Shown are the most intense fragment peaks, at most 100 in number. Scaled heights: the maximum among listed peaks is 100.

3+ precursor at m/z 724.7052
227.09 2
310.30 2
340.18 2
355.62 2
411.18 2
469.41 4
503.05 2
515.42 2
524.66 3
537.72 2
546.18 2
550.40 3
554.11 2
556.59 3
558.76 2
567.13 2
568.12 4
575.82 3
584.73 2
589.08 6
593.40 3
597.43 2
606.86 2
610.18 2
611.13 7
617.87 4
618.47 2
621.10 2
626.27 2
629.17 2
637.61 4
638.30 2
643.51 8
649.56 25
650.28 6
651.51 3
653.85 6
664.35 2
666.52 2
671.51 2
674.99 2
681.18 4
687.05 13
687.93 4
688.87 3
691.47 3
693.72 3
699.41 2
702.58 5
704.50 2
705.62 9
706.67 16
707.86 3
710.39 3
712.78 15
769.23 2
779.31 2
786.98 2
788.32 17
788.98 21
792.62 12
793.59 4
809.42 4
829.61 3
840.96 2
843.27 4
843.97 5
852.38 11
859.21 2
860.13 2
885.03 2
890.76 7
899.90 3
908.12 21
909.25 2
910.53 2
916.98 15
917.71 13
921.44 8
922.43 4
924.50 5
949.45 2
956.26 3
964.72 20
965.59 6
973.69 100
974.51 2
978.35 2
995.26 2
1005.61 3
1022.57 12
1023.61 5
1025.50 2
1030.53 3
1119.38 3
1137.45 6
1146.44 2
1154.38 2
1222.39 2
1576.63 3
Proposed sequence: IIIEKPFGHDTESSNELSR (prob. 99%)
Mods: none | Formula: C94H150N26O33 | Intensity explained: 51% | Taxon: Trypanosoma brucei
Fragment ions:
m/z 705.62: y6
m/z 792.62: y7
m/z 921.44: y8
m/z 1022.57: y9
m/z 1137.45: y10
m/z 788.32: y14++
m/z 852.38: y15++
m/z 916.98: y16++
m/z 973.69: y17++
m/z 649.56: y17+++
m/z 687.05: y18+++
m/z 469.41: b4
m/z 575.82: b10++
m/z 956.26: b17++
m/z 908.12: y16-H2O++
m/z 964.72: y17-H2O++
m/z 793.59: y7 isotope
m/z 922.43: y8 isotope
m/z 1023.61: y9 isotope

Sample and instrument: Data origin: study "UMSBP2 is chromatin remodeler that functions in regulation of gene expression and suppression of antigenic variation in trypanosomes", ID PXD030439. The sample was obtained from Trypanosoma brucei. The sample: material: cell lysate; treatment: affinity pull-down with TbUMSBP2 bait; extract: high-salt eluate, SDS-PAGE gel band, tryptic digest. Digestion: trypsin. Which instrument and fragmentation? LTQ Orbitrap and CID. MS2 resolution: low (0.5 m/z tolerance).